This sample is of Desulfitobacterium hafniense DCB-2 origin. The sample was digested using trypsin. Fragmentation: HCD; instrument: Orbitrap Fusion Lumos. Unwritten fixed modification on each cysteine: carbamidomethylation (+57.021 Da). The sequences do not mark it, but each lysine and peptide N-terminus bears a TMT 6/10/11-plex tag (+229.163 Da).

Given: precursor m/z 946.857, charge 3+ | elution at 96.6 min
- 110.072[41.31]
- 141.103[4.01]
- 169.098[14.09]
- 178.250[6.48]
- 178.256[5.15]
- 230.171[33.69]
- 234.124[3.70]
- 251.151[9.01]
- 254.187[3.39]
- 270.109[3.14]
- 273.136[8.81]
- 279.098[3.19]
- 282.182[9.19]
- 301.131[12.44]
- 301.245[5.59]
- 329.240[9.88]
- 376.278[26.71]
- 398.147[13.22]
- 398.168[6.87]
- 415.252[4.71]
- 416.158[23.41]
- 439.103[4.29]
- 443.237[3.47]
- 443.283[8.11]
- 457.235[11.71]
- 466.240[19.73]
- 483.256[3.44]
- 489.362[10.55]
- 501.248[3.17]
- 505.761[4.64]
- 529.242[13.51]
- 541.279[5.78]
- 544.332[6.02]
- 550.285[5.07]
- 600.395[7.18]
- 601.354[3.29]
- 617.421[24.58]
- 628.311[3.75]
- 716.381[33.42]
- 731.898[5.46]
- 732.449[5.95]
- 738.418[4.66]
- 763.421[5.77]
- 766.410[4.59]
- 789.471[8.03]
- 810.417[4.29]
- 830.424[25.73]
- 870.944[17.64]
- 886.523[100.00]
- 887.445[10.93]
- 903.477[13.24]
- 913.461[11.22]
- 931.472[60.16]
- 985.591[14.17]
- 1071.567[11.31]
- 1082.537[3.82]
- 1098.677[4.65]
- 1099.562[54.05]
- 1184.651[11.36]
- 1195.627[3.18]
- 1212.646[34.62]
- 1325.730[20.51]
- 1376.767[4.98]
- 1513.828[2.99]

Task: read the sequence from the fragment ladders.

Precursor at m/z 946.857 and 3+, hence neutral mass 2837.549 Da.

y ladder, starting at 19.018 for water plus a proton, read from the C-terminus:
y1 376.278: +357.260 = K(+229.16)
y2 489.362: +113.084 = L/I
y3 617.421: +128.059 = Q
y4 732.449: +115.028 = D
y5 789.471: +57.022 = G
y6 886.523: +97.052 = P
y7 985.591: +99.068 = V
y8 1098.677: +113.086 = L/I
y10 1376.767: +278.090 = a gap that fits D + Y, or F + M, or M + M(+15.99) (order open)
y11 1513.828: +137.061 = H
MH+ exceeds the last y ion by 1324.73, corresponding to an unresolved gap

b ladder from the N-terminus, baseline proton = 1.007:
b1 329.240: +328.233 = V with the terminal +229.16
b2 443.283: +114.043 = N
b3 544.332: +101.049 = T
b4 601.354: +57.022 = G
b5 716.381: +115.027 = D
b6 830.424: +114.043 = N
b7 931.472: +101.048 = T
b9 1099.562: +168.090 = a gap that fits A + P (order open)
b10 1212.646: +113.084 = L/I
b11 1325.730: +113.084 = L/I

So far the sequence reads VNTGDNT[168.090]LLH[278.090]LVPGDQLK, with masses in place of the unread parts. L stands for leucine or isoleucine, which have the same mass.

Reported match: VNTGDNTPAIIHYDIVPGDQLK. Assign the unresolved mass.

- PA: calculated 168.090, observed 168.090
- YD: calculated 278.090, observed 278.090
Total: 2837.533 Da calculated, 2837.549 Da from the precursor.

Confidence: confident
Annotated peaks: 110.072 (imm(H)) | 141.103 (internal PA-CO) | 169.098 (internal PA) | 230.171 (tag ion) | 251.151 (internal IH) | 270.109 (internal PGD) | 273.136 (internal HY-CO) | 279.098 (internal YD) | 282.182 (internal PAI) | 301.131 (internal HY) | 301.245 (a_1) | 329.240 (b_1) | 376.278 (y_1) | 398.168 (internal PGDQ) | 416.158 (internal HYD) | 443.283 (b_2) | 489.362 (y_2) | 529.242 (internal IHYD) | 544.332 (b_3) | 600.395 (y_3-NH3) | 601.354 (b_4) | 617.421 (y_3) | 716.381 (b_5) | 731.898 (b_12++) | 732.449 (y_4) | 789.471 (y_5) | 830.424 (b_6) | 870.944 (b_14++) | 886.523 (y_6) | 903.477 (a_7) | 913.461 (b_7-H2O) | 931.472 (b_7) | 985.591 (y_7) | 1071.567 (a_9) | 1082.537 (b_9-NH3) | 1098.677 (y_8) | 1099.562 (b_9) | 1184.651 (a_10) | 1195.627 (b_10-NH3) | 1212.646 (b_10) | 1325.730 (b_11) | 1376.767 (y_10) | 1513.828 (y_11)